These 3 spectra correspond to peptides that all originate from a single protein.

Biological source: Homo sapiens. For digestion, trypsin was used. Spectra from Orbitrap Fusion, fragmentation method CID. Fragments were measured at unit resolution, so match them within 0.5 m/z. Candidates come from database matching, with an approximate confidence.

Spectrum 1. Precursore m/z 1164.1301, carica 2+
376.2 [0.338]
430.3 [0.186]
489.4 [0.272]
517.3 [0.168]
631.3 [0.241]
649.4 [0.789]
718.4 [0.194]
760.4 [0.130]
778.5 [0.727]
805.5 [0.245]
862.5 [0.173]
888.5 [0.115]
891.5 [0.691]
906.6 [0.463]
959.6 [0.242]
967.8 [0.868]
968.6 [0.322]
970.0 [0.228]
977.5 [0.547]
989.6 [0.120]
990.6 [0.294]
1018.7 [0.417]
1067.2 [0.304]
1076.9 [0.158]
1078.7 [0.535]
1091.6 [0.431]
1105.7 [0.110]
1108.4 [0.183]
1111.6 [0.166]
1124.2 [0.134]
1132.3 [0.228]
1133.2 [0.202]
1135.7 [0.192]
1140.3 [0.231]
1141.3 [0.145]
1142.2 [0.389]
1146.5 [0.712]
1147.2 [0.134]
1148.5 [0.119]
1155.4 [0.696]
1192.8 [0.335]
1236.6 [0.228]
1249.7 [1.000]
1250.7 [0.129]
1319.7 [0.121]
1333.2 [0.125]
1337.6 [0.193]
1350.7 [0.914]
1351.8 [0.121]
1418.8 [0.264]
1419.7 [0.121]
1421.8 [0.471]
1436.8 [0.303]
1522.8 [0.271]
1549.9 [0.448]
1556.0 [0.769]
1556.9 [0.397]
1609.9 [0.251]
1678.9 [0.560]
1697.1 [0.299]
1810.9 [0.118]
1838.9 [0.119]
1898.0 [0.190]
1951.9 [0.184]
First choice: (+229.16)-SLSNSSTATGTTVIEC(+57.02)IK(+229.16) 0.99
Marked peaks:
376.2 [0.338] = y(1)
430.3 [0.186] = b(2)
489.4 [0.272] = y(2) or a(3)
517.3 [0.168] = b(3)
631.3 [0.241] = b(4)
649.4 [0.789] = y(3)
718.4 [0.194] = b(5)
760.4 [0.130] = y(4)-H2O
778.5 [0.727] = y(4)
805.5 [0.245] = b(6)
862.5 [0.173] = unknown
888.5 [0.115] = b(7)-H2O
891.5 [0.691] = y(5)
906.6 [0.463] = b(7)
959.6 [0.242] = b(8)-H2O
967.8 [0.868] = unknown
968.6 [0.322] = unknown
970.0 [0.228] = unknown
977.5 [0.547] = b(8)
989.6 [0.120] = unknown
990.6 [0.294] = y(6)
1018.7 [0.417] = unknown
1067.2 [0.304] = unknown
1076.9 [0.158] = unknown
1078.7 [0.535] = b(9)
1091.6 [0.431] = y(7)
1105.7 [0.110] = unknown
1108.4 [0.183] = unknown
1111.6 [0.166] = unknown
1124.2 [0.134] = unknown
1132.3 [0.228] = unknown
1133.2 [0.202] = unknown
1135.7 [0.192] = b(10)
1140.3 [0.231] = unknown
1141.3 [0.145] = unknown
1142.2 [0.389] = unknown
1146.5 [0.712] = unknown
1147.2 [0.134] = unknown
1148.5 [0.119] = unknown
1155.4 [0.696] = precursor-H2O²⁺
1192.8 [0.335] = y(8)
1236.6 [0.228] = b(11)
1249.7 [1.000] = y(9)
1250.7 [0.129] = y(9) 13C
1319.7 [0.121] = b(12)-H2O
1333.2 [0.125] = unknown
1337.6 [0.193] = b(12)
1350.7 [0.914] = y(10)
1351.8 [0.121] = y(10) 13C
1418.8 [0.264] = b(13)-H2O
1419.7 [0.121] = unknown
1421.8 [0.471] = y(11)
1436.8 [0.303] = b(13)
1522.8 [0.271] = y(12)
1549.9 [0.448] = b(14)
1556.0 [0.769] = unknown
1556.9 [0.397] = unknown
1609.9 [0.251] = y(13)
1678.9 [0.560] = b(15)
1697.1 [0.299] = y(14)
1810.9 [0.118] = y(15)
1838.9 [0.119] = b(16)
1898.0 [0.190] = y(16)
1951.9 [0.184] = b(17)

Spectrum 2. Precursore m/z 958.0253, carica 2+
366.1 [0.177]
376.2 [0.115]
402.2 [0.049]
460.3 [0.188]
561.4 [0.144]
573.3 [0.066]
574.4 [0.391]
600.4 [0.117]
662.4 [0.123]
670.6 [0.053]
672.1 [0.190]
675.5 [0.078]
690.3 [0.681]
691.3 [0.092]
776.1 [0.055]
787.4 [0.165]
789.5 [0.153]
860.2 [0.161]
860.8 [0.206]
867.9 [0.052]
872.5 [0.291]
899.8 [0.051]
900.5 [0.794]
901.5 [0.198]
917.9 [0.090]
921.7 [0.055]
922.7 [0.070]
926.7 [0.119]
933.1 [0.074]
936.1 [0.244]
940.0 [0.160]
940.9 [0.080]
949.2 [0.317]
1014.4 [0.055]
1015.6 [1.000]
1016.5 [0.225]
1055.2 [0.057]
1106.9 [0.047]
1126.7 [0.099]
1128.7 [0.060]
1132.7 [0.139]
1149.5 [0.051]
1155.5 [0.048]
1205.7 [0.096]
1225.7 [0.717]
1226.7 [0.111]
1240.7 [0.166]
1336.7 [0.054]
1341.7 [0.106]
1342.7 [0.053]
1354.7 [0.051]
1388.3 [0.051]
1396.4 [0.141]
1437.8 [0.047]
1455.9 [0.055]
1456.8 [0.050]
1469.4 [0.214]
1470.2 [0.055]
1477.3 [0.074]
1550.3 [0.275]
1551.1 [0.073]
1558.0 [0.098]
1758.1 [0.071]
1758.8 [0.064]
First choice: (+229.16)-TETEPIPENTPTK(+229.16) 0.99
Marked peaks:
366.1 [0.177] = unknown
376.2 [0.115] = y(1)
402.2 [0.049] = unknown
460.3 [0.188] = b(2)
561.4 [0.144] = b(3)
573.3 [0.066] = unknown
574.4 [0.391] = y(3)
600.4 [0.117] = unknown
662.4 [0.123] = a(4)
670.6 [0.053] = unknown
672.1 [0.190] = unknown
675.5 [0.078] = y(4)
690.3 [0.681] = b(4)
691.3 [0.092] = b(4) 13C
776.1 [0.055] = unknown
787.4 [0.165] = b(5)
789.5 [0.153] = y(5)
860.2 [0.161] = unknown
860.8 [0.206] = unknown
867.9 [0.052] = unknown
872.5 [0.291] = a(6)
899.8 [0.051] = unknown
900.5 [0.794] = b(6)
901.5 [0.198] = unknown
917.9 [0.090] = unknown
921.7 [0.055] = unknown
922.7 [0.070] = unknown
926.7 [0.119] = unknown
933.1 [0.074] = unknown
936.1 [0.244] = unknown
940.0 [0.160] = unknown
940.9 [0.080] = unknown
949.2 [0.317] = precursor-H2O²⁺
1014.4 [0.055] = unknown
1015.6 [1.000] = y(7)
1016.5 [0.225] = y(7) 13C
1055.2 [0.057] = unknown
1106.9 [0.047] = unknown
1126.7 [0.099] = b(8)
1128.7 [0.060] = y(8)
1132.7 [0.139] = unknown
1149.5 [0.051] = unknown
1155.5 [0.048] = unknown
1205.7 [0.096] = unknown
1225.7 [0.717] = y(9)
1226.7 [0.111] = y(9) 13C
1240.7 [0.166] = b(9)
1336.7 [0.054] = y(10)-H2O
1341.7 [0.106] = b(10)
1342.7 [0.053] = b(10) 13C
1354.7 [0.051] = y(10)
1388.3 [0.051] = unknown
1396.4 [0.141] = unknown
1437.8 [0.047] = y(11)-H2O
1455.9 [0.055] = y(11)
1456.8 [0.050] = y(11) 13C
1469.4 [0.214] = unknown
1470.2 [0.055] = unknown
1477.3 [0.074] = unknown
1550.3 [0.275] = unknown
1551.1 [0.073] = unknown
1558.0 [0.098] = unknown
1758.1 [0.071] = unknown
1758.8 [0.064] = unknown

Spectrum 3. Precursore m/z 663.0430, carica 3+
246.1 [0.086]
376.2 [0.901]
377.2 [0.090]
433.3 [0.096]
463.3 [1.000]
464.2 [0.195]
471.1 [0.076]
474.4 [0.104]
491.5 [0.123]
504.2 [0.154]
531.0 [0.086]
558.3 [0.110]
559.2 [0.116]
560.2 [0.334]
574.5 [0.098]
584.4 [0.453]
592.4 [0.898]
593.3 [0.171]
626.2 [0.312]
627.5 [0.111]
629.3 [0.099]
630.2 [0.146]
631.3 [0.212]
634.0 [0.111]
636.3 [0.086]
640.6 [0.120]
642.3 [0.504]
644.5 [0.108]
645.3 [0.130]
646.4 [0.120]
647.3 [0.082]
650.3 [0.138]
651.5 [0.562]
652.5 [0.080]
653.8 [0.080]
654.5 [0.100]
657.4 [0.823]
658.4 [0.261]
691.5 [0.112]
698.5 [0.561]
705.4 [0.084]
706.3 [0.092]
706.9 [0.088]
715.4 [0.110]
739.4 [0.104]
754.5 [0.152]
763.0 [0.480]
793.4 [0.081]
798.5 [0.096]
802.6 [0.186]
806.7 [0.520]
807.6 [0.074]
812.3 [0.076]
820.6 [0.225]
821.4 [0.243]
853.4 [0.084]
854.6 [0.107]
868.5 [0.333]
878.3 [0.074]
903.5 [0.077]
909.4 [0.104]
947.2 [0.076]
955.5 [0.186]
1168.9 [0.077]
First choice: (+229.16)-QEAVPVSNLDIESK(+229.16) 0.99
Marked peaks:
246.1 [0.086] = unknown
376.2 [0.901] = y(1)
377.2 [0.090] = y(1) 13C
433.3 [0.096] = unknown
463.3 [1.000] = y(2)
464.2 [0.195] = y(2) 13C
471.1 [0.076] = b(7)²⁺
474.4 [0.104] = unknown
491.5 [0.123] = unknown
504.2 [0.154] = unknown
531.0 [0.086] = unknown
558.3 [0.110] = b(3)
559.2 [0.116] = unknown
560.2 [0.334] = unknown
574.5 [0.098] = unknown
584.4 [0.453] = b(9)²⁺
592.4 [0.898] = y(3)
593.3 [0.171] = y(3) 13C
626.2 [0.312] = unknown
627.5 [0.111] = unknown
629.3 [0.099] = unknown
630.2 [0.146] = unknown
631.3 [0.212] = unknown
634.0 [0.111] = unknown
636.3 [0.086] = unknown
640.6 [0.120] = unknown
642.3 [0.504] = b(10)²⁺
644.5 [0.108] = unknown
645.3 [0.130] = unknown
646.4 [0.120] = unknown
647.3 [0.082] = unknown
650.3 [0.138] = unknown
651.5 [0.562] = unknown
652.5 [0.080] = unknown
653.8 [0.080] = unknown
654.5 [0.100] = unknown
657.4 [0.823] = unknown
658.4 [0.261] = unknown
691.5 [0.112] = unknown
698.5 [0.561] = b(11)²⁺
705.4 [0.084] = y(4)
706.3 [0.092] = unknown
706.9 [0.088] = unknown
715.4 [0.110] = y(11)²⁺
739.4 [0.104] = unknown
754.5 [0.152] = b(5)
763.0 [0.480] = b(12)²⁺
793.4 [0.081] = unknown
798.5 [0.096] = unknown
802.6 [0.186] = unknown
806.7 [0.520] = b(13)²⁺
807.6 [0.074] = unknown
812.3 [0.076] = unknown
820.6 [0.225] = y(5)
821.4 [0.243] = unknown
853.4 [0.084] = b(6)
854.6 [0.107] = unknown
868.5 [0.333] = unknown
878.3 [0.074] = unknown
903.5 [0.077] = unknown
909.4 [0.104] = unknown
947.2 [0.076] = unknown
955.5 [0.186] = unknown
1168.9 [0.077] = unknown

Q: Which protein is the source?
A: Actin remodeling regulator NHS (NHS, Q6T4R5).